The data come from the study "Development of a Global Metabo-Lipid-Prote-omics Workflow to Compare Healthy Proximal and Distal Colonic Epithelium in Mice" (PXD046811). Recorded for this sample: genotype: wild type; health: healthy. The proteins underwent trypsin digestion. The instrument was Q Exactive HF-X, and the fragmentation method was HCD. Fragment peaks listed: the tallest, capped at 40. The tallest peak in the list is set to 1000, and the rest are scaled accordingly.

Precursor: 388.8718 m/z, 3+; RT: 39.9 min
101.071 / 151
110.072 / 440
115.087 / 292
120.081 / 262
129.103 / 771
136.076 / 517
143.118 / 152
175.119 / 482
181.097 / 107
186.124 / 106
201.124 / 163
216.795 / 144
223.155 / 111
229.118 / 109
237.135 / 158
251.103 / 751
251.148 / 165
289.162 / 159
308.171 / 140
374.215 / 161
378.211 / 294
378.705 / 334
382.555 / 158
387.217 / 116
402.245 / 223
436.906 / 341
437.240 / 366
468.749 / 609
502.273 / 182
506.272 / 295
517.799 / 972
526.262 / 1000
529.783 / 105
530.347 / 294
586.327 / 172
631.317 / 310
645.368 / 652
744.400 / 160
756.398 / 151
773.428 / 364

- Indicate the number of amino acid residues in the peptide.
  Length: 9 residues.

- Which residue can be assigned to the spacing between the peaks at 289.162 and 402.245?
  The observed gap, 113.083, agrees with the residue mass of leucine or isoleucine (L/I), 113.084.

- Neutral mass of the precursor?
  The value is 1163.594 Da, the product of (m/z − 1.00728) and 3.

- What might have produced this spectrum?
  IDYQDKLNR
Reliability: confident

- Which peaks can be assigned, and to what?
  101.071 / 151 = imm Q
110.072 / 440 = ?
115.087 / 292 = ?
120.081 / 262 = ?
129.103 / 771 = ?
136.076 / 517 = imm Y
143.118 / 152 = ?
175.119 / 482 = y1
181.097 / 107 = ?
186.124 / 106 = ?
201.124 / 163 = a2
216.795 / 144 = ?
223.155 / 111 = ?
229.118 / 109 = b2
237.135 / 158 = ?
251.103 / 751 = ?
251.148 / 165 = ?
289.162 / 159 = y2
308.171 / 140 = ?
374.215 / 161 = ?
378.211 / 294 = y6-H2O(2+)
378.705 / 334 = y6-NH3(2+)
382.555 / 158 = ?
387.217 / 116 = y6(2+)
402.245 / 223 = y3
436.906 / 341 = ?
437.240 / 366 = ?
468.749 / 609 = y7(2+)
502.273 / 182 = ?
506.272 / 295 = ?
517.799 / 972 = ?
526.262 / 1000 = y8(2+)
529.783 / 105 = ?
530.347 / 294 = ?
586.327 / 172 = ?
631.317 / 310 = ?
645.368 / 652 = y5
744.400 / 160 = ?
756.398 / 151 = y6-NH3
773.428 / 364 = y6
Probable second peptide in the scan: AAVHLEGKIEQAQR, 4+, precursor 388.22. Ions: y3 374.215, y4 502.273, y5 631.317, y6 744.400